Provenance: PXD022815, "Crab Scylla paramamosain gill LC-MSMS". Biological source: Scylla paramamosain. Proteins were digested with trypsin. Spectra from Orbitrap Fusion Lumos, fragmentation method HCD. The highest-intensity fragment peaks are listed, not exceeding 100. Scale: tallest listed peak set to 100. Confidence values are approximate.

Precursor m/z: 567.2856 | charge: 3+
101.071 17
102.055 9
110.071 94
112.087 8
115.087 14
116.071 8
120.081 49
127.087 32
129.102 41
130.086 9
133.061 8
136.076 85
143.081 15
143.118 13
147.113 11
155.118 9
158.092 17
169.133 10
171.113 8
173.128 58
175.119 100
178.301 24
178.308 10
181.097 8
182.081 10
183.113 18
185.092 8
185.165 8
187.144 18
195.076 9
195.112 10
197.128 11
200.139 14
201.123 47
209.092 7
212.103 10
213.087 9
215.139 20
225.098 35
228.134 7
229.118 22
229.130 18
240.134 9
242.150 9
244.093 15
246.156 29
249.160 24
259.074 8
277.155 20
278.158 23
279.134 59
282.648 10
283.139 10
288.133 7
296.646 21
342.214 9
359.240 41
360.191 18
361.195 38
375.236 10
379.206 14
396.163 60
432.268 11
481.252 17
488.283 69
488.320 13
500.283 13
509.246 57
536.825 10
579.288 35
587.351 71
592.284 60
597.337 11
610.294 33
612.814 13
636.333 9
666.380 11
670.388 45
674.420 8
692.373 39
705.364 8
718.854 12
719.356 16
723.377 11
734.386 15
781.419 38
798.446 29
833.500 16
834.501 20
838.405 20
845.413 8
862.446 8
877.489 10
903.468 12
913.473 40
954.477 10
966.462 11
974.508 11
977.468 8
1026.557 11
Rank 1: HSGNLTLDQM[Oxidation]VEIAR (99%)
Elemental formula: C70H118N22O25S | Error: -0.6 ppm | Bond coverage: 12 of 14 | Species: Scylla paramamosain | Measured neutral mass: 1698.835 Da | Residues the ladder does not order: H1-S2, G3-N4
Identified fragments:
immonium Q: 101.071
immonium E: 102.055
immonium H: 110.071
immonium R-NH3: 112.087
y1-NH3: 158.092
y1: 175.119
b2: 225.098
y2-NH3: 229.130
y2: 246.156
b6-H2O²⁺: 296.646
y3-NH3: 342.214
y3: 359.240
b4: 396.163
a5: 481.252
y4: 488.283
b5: 509.246
y5: 587.351
b6-H2O: 592.284
b6: 610.294
y6-CH4SO: 670.388
b7-H2O: 705.364
b7: 723.377
y6: 734.386
y7-CH4SO: 798.446
b8: 838.405
y7-NH3: 845.413
y7: 862.446
y8-CH4SO: 913.473
b9: 966.462
y8: 977.468
y9-CH4SO: 1026.557